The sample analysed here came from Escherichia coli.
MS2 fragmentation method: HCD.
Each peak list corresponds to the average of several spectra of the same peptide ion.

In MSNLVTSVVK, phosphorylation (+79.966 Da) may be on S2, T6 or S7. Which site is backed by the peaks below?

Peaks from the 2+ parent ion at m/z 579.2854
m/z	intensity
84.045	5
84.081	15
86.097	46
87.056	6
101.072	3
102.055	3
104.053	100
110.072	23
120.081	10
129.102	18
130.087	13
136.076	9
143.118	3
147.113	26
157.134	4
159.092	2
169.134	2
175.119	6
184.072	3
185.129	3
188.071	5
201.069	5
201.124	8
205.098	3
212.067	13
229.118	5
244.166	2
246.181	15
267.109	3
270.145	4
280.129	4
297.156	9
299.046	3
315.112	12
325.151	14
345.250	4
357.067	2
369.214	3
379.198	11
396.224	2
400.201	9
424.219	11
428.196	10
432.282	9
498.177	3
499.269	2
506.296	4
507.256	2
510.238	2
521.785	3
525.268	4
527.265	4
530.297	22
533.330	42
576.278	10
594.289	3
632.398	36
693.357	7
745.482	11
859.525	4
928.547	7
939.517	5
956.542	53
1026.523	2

With the modification on S2 there is a fit to y5 at 533.330, y6 at 632.398 and y7 at 745.482; with it on T6 there is not. With the modification on S2 there is a fit to y5 at 533.330, y6 at 632.398 and y7 at 745.482; with it on S7 there is not. The location is S2: MS(ph)NLVTSVVK.

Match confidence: 99%
Marked peaks: imm. K-NH3 84.081; imm. L/I 86.097; imm. N 87.056; imm. M 104.053; y1-H2O 129.102; y1-NH3 130.087; y1 147.113; b2-H3PO4 201.069; VT internal 201.124; y2 246.181; b2 299.046; b3-H3PO4 315.112; y3 345.250; b4-H3PO4 428.196; y4 432.282; b5-H3PO4 527.265; precursor-H3PO4 2+ 530.297; y5 533.330; y6 632.398; y7 745.482; y8 859.525; y9-H3PO4 928.547; y9 1026.523